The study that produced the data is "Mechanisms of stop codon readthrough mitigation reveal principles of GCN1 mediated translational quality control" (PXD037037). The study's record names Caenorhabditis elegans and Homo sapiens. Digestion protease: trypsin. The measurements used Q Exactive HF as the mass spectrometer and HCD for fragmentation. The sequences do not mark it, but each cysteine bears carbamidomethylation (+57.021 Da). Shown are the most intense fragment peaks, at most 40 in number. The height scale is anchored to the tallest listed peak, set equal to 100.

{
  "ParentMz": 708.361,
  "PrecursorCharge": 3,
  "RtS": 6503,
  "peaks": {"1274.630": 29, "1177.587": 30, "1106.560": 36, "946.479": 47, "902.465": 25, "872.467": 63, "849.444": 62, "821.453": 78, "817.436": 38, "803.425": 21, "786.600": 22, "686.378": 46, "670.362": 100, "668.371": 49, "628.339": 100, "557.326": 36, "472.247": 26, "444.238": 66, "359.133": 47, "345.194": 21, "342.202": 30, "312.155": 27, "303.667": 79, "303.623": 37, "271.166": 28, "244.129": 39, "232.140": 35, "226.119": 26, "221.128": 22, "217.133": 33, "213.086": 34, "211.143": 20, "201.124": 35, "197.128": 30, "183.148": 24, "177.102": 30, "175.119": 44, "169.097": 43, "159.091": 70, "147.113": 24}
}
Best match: VRTDITYPAGFMDVISID(-h2o)K
Conf.: 0.90
Monoisotopic mass: 2122.0769 Da; Explained intensity: 35%; Backbone bonds with an ion: 10 of 18; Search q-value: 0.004; Source protein: Small ribosomal subunit protein eS4, X isoform (RPS4X, P62701); Taxon: Homo sapiens; Neutral mass: 2122.061 Da; Order taken from the database: V1-D4, I5-T6, G10-F11, M12-V14, S16-I17
Identified fragments: 147.113 is y1 | 226.119 is y2-H2O | 244.129 is y2 | 444.238 is y4 | 472.247 is b4 | 557.326 is y5 | 668.371 is b6-H2O | 686.378 is b6 | 821.453 is a7 | 849.444 is b7 | 902.465 is y8 | 1106.560 is y10 | 1177.587 is y11 | 1274.630 is y12